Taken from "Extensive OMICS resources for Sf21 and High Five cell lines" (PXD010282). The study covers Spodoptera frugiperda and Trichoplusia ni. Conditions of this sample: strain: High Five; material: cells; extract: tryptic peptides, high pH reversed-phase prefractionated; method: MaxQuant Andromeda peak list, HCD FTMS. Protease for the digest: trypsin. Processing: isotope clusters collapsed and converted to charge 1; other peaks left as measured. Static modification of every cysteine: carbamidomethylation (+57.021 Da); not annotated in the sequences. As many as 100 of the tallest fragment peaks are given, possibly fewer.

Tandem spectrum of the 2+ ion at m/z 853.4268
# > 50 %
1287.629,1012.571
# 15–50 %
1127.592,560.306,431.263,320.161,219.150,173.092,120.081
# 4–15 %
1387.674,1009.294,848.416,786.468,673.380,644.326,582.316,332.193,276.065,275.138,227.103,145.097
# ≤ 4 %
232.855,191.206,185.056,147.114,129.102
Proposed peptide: TAFVCDPEILEVGQK
Conf.: 99%
Close rivals: none found
Mods: only the fixed ones
Molecular formula: C75H120N18O25S
Monoisotopic mass: 1704.8393 Da
Error: -0.1 ppm
Matched intensity: 83%
Backbone bonds with an ion: 10 of 14
Source protein: Uncharacterized protein LOC113492785 (LOC113492785, A0A7E5VDB7)
Fragment matches:
  1012.571 y9
  1287.629 y11
  320.161 b3
  120.081 imm(F)
  173.092 b2
  431.263 y4
  1127.592 y10
  560.306 y5
  332.193 y3
  227.103 internal PE
  276.065 internal CD
  786.468 y7
  145.097 a2
  582.316 internal PEILE
  147.114 y1
  129.102 y1-H2O